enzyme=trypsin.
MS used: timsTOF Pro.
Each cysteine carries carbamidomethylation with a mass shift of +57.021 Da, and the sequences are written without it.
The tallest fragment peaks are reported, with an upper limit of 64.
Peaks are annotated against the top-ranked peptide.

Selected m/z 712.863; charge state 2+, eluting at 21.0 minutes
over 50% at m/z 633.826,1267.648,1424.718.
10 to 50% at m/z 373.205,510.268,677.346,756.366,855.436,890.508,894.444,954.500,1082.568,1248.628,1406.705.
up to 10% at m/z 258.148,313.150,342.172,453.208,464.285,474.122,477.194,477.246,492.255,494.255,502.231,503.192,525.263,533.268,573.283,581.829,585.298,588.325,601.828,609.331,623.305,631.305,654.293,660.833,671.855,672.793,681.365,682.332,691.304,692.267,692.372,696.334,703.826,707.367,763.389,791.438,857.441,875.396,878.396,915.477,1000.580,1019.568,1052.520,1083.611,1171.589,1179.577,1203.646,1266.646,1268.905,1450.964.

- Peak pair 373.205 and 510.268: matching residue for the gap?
  Gap: 137.063 | Match: histidine (H) | Residue mass: 137.059

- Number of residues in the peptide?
  Residues: 13.

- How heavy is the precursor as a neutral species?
  Take the m/z, subtract 1.00728, multiply what remains by 2, and you get 1423.711 Da.

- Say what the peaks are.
  373.21: y_3 +PEK; 510.27: y_4 +H; 609.33: y_5 +V; 756.37: y_6 +M[+15.9949]; 855.44: y_7 +V; 954.50: y_8 +V; 1082.57: y_9 +Q; 585.30: y_10^2+ +S; 1266.65: y_11 +P; 633.83: y_11^2+; 677.35: y_12^2+ +S; 1052.52: b_10; 258.15: y_2-18; 492.26: y_4-18; 692.37: y_6-64; 791.44: y_7-64; 890.51: y_8-64; 533.27: y_9-17^2+; 1248.63: y_11-18; 601.83: y_11-64^2+; 453.21: b_5-18; 631.31: b_12-17^2+; 1424.72: parent; 313.15: int PSQ

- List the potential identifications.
  1) ASPSQVVM[+15.9949]VHPEK (confidence 99%)

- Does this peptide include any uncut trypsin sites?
  No missed sites.

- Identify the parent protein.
  Protein disulfide-isomerase (A0A8C7P5M2, Oncorhynchus mykiss), residues 354 to 366 (other genes whose proteins hold it: 4).